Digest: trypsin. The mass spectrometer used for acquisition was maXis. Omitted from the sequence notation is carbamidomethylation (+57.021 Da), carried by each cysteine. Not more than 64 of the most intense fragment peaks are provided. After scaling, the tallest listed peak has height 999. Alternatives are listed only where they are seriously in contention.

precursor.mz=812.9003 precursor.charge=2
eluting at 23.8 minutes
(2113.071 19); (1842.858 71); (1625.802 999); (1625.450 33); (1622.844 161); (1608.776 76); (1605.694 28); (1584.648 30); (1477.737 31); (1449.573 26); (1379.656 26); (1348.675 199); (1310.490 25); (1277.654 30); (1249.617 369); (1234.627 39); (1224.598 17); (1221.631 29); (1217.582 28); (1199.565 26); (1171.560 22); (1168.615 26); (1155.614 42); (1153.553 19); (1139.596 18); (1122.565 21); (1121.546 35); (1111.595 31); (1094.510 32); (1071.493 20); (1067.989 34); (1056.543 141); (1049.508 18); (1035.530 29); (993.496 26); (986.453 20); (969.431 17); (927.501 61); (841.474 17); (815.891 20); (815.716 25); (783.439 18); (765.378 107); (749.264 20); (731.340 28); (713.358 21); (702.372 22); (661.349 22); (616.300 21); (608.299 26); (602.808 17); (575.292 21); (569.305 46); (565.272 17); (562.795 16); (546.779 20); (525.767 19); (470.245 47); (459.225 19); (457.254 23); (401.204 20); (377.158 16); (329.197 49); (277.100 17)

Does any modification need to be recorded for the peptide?
No, none.

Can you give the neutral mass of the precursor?
In daltons, 1623.786, from (m/z − 1.00728) × 2.

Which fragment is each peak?
277.10 is y2 | 401.20 is b4 | 616.30 is b12-H2O²⁺ | 765.38 is b8 | 993.50 is b10 | 1121.55 is b11 | 1224.60 is y11 | 1249.62 is b12 | 1348.68 is b13 | 1477.74 is b14

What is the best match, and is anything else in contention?
1. SLAELGGHLDQQVEE | 0.90

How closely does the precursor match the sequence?
Using the theoretical m/z of 812.8943, one obtains an error of +7.4 ppm.

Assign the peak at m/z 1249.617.
m/z 1249.617, ion b12, the first 12 residues (SLAELGGHLDQQ), charge 1+.

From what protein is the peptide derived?
Apolipoprotein A-IV (APOA4, P06727), residues 288 to 302.

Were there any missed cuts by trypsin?
No site was missed.